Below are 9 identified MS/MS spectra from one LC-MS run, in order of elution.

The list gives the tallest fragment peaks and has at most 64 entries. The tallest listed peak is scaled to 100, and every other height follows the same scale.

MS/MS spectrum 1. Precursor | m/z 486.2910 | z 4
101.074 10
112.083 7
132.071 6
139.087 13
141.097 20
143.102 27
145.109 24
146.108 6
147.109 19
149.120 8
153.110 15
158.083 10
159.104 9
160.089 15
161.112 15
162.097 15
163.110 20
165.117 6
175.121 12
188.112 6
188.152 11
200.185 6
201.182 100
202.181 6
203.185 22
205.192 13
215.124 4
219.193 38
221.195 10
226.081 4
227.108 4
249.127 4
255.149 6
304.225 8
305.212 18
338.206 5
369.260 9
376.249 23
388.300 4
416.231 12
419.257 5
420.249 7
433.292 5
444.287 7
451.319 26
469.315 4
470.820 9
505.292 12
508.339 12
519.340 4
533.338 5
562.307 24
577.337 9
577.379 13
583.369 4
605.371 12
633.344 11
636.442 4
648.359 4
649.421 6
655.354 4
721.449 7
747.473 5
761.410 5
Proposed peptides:
  (itraq8)-AEGTPNQGK(itraq8)K(itraq8) (0.90)
Mass error: -3.2 ppm
Species: Homo sapiens
Assigned peaks: 305.21: cleaved tag; 376.25: b1; 451.32: y1; 470.82: y3(2+); 505.29: b2; 562.31: b3; 583.37: y5-NH3(2+)

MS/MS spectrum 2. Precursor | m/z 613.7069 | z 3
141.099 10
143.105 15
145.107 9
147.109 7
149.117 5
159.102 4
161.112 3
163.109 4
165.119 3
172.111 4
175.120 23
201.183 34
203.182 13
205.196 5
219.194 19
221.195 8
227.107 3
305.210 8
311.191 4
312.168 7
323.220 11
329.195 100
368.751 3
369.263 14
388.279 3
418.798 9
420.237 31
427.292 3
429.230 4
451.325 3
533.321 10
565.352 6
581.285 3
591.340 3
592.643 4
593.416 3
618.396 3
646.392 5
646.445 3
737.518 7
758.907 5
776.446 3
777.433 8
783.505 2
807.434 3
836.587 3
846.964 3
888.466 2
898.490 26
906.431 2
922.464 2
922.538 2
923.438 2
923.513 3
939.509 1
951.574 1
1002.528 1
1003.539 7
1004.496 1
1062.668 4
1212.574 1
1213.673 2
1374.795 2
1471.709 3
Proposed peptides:
  (itraq8)-K(itraq8)VPEPDNK(itraq8) (0.90)
Mass error: -2.2 ppm
Species: Homo sapiens
Assigned peaks: 369.26: b1(2+); 418.80: b2(2+); 451.33: y1; 565.35: y2; 737.52: b1; 777.43: y4; 836.59: b2; 888.47: y5-H2O; 1003.54: y6; 1062.67: b4

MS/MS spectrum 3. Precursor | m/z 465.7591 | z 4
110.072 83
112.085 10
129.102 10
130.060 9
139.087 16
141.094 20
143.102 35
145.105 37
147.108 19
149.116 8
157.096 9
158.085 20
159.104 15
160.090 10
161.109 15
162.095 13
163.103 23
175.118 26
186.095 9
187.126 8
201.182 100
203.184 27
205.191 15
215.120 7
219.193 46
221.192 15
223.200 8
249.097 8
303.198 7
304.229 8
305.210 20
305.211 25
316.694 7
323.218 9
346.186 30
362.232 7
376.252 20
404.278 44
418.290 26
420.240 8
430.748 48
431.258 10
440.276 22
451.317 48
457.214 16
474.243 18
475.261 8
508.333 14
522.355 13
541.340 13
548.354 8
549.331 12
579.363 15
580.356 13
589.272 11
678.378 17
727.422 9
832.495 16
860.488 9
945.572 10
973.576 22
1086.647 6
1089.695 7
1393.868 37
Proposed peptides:
  (itraq8)-NGRVEIIANDQGNR (0.90)
Mass error: +8.4 ppm
Species: Homo sapiens
Assigned peaks: 175.12: y1; 305.21: cleaved tag; 316.69: b3(2+); 346.19: y3; 430.75: b5(2+); 457.21: y4-NH3; 474.24: y4; 589.27: y5; 832.50: a5; 860.49: b5; 973.58: b6; 1086.65: b7

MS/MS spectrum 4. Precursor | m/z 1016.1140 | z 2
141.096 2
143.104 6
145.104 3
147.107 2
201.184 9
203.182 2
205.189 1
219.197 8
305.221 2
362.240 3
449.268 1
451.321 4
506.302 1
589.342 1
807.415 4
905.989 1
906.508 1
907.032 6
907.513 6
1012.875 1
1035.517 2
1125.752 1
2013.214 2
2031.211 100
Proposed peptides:
  (itraq8)-GSGTAEVELK(itraq8)K(itraq8) (0.90)
Mass error: -0.3 ppm
Species: Homo sapiens
Assigned peaks: 362.24: b1; 449.27: b2; 451.32: y1; 807.42: b6; 1035.52: b8; 1125.75: y4

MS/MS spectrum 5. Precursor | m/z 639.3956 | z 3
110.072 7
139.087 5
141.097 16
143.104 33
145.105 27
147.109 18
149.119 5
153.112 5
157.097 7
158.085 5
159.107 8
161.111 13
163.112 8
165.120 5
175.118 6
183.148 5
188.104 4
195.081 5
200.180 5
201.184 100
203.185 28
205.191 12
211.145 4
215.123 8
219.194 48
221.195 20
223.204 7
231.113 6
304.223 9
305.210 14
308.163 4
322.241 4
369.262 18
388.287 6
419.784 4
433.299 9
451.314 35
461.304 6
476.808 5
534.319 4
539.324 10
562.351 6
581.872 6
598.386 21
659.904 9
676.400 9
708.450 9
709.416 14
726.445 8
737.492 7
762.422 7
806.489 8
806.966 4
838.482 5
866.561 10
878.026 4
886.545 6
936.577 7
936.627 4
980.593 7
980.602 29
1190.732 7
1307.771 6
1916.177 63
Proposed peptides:
  (itraq8)-K(itraq8)ENPLQFK(itraq8) (0.99)
Mass error: -0.5 ppm
Assigned peaks: 305.21: cleaved tag; 369.26: b1(2+); 451.31: y1; 539.32: b4(2+); 598.39: y2; 659.90: b6(2+); 709.42: y3-NH3; 726.45: y3; 866.56: b2; 936.58: y5; 980.60: b3; 1190.73: b5; 1916.18: precursor

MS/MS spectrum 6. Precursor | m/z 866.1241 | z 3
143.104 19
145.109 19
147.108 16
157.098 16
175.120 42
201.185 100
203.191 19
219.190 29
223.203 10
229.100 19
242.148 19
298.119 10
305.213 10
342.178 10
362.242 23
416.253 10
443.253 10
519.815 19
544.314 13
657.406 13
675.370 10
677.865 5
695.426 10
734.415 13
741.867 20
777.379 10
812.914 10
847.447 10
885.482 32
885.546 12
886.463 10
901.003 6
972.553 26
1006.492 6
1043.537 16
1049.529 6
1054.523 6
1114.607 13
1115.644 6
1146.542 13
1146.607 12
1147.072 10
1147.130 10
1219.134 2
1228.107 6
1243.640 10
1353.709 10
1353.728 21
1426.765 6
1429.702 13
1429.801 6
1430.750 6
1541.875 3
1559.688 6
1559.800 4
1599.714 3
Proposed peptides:
  (itraq8)-GK(itraq8)EDEGEEAASPMLQIQR (0.99)
Mass error: +3.1 ppm
Species: Homo sapiens
Assigned peaks: 175.12: y1; 305.21: cleaved tag; 416.25: y3; 443.25: y7(2+); 519.82: b4(2+); 544.31: y4; 657.41: y5; 741.87: b8(2+); 812.91: b10(2+); 885.48: y7; 1114.61: y10; 1243.64: y11; 1353.71: b7; 1429.70: y13

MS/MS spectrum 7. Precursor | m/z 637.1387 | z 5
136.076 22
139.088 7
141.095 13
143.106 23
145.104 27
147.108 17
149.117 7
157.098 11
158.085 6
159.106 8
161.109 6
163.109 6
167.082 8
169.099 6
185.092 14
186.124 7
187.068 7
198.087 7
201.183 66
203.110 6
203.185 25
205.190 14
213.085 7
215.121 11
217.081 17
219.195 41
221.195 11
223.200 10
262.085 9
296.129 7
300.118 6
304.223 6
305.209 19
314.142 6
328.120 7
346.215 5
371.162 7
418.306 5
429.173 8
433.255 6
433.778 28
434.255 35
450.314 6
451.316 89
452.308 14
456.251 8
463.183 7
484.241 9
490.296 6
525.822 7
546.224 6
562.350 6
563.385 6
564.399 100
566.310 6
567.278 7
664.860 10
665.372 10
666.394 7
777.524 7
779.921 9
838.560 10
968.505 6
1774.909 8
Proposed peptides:
  (itraq8)-EK(itraq8)PSYDTETDPSEGLM(ox)NVLK(itraq8) (0.90)
Mass error: -1.8 ppm
Species: Homo sapiens
Assigned peaks: 136.08: Imm-Y; 300.12: internal DPS; 305.21: cleaved tag; 433.78: b2(2+); 434.26: b1; 451.32: y1; 463.18: internal PSYD; 484.24: internal PSEGL; 525.82: b4(2+); 564.40: y2; 664.86: b6(2+); 777.52: y4; 779.92: b8(2+); 838.56: a2; 1774.91: b10

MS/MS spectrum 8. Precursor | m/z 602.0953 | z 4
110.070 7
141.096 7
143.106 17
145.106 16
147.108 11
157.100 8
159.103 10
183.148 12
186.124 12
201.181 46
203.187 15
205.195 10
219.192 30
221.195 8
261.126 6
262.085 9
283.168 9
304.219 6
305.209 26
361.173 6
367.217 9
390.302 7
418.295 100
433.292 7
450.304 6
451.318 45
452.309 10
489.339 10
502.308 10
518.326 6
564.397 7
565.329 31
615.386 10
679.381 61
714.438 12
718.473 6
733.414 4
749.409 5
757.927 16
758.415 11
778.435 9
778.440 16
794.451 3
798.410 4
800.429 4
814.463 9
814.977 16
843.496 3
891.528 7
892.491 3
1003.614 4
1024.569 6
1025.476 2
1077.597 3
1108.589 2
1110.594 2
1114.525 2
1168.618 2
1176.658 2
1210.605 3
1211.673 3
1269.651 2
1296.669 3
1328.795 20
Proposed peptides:
  (itraq8)-IM(ox)NVIGEPIDERGPIK(itraq8) (0.99)
Mass error: -3.7 ppm
Species: Homo sapiens
Assigned peaks: 262.09: internal M(ox)N; 305.21: cleaved tag; 390.30: a1; 418.30: b1; 451.32: y1; 502.31: y6(2+); 564.40: y2; 565.33: b2; 679.38: b3; 714.44: b4-CH4SO; 718.47: y4; 749.41: y11-NH3(2+); 757.93: y11(2+); 778.44: b4; 814.46: y12(2+); 891.53: b5; 1003.61: y6; 1077.60: b7; 1328.80: y9

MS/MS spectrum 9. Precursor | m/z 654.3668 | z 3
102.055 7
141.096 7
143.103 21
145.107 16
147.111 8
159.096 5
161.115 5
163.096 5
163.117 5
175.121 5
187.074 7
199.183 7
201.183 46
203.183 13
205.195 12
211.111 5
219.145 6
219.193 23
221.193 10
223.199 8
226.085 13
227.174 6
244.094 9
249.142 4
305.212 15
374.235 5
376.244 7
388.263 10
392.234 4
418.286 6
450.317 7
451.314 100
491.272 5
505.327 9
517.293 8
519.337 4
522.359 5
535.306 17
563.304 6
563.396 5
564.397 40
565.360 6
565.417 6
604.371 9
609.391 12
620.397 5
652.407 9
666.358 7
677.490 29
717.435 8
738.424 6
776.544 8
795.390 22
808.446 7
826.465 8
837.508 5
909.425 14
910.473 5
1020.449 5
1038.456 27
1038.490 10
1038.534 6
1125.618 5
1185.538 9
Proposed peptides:
  (itraq8)-TEMENEFVLIK(itraq8) (0.99)
Mass error: -0.8 ppm
Species: Homo sapiens
Assigned peaks: 102.06: Imm-E; 305.21: cleaved tag; 451.31: y1; 517.29: b2-H2O; 535.31: b2; 564.40: y2; 677.49: y3; 776.54: y4; 795.39: b4; 909.43: b5; 1020.45: b6-H2O; 1038.46: b6; 1185.54: b7

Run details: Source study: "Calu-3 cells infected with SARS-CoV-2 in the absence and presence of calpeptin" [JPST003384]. The sample originates from Homo sapiens. Experimental condition: strain: Calu-3; material: cells. The enzyme used for digestion was trypsin. The spectra were recorded on TripleTOF 5600.